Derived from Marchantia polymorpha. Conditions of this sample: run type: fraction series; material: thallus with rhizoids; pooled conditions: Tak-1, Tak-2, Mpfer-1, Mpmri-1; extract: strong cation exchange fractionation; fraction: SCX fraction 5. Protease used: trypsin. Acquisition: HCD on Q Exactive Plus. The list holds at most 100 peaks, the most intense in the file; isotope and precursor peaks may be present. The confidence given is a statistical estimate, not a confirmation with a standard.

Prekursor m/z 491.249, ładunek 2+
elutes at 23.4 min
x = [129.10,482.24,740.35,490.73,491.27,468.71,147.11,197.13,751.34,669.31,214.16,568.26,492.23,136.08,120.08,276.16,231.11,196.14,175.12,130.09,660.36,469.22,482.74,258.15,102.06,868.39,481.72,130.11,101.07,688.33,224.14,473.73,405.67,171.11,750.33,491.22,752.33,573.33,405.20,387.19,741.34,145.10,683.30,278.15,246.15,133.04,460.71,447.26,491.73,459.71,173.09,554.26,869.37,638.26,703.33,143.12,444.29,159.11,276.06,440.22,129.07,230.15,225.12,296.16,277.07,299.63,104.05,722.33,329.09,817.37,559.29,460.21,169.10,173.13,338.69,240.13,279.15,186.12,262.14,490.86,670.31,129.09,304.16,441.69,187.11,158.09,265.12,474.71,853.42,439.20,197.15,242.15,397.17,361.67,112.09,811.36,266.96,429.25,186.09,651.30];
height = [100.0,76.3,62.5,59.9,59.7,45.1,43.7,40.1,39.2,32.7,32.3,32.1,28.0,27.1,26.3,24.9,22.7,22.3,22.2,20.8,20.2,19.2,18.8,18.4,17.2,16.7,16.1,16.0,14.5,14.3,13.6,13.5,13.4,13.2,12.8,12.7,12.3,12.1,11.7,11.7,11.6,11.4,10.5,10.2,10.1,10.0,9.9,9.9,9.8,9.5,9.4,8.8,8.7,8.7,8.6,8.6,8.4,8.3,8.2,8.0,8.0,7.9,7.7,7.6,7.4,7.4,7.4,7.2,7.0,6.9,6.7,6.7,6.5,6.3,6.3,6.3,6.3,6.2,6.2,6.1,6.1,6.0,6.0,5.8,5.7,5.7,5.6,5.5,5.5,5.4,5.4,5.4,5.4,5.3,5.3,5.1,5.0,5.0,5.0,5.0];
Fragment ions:
ion	m/z
y_1 +K	147.11
y_2 +E	276.16
y_3 +E	405.20
y_4 +Y	568.26
y_5 +T	669.31
y_6 +A	740.35
y_7 +L	853.42
b_2 +QL	242.15
y_1-H2O	129.10
y_1-NH3	130.09
y_2-H2O	258.15
y_3-H2O	387.19
y_5-H2O	651.30
y_6-H2O	722.33
y_6-H2O²⁺	361.67
b_2-H2O	224.14
b_2-NH3	225.12
b_3-NH3	296.16
b_5-H2O	559.29
b_6-H2O	688.33
b_7-H2O	817.37
a_1	101.07
a_2	214.16
precursor-H2O²⁺	482.24
imm. E	102.06
imm. Y	136.08
y_1-H2O iso1	130.11
precursor-H2O²⁺ iso1	482.74
y_5 iso1	670.31
y_6 iso1	741.34
Rank 1: QLATYEEK
How sure: 99%
Formula: C43H68N10O16; Theoretical neutral mass: 980.4815 Da; Cleavages seen: 7 of 7; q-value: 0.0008; Observed mass: 980.483 Da; Order taken from the database: none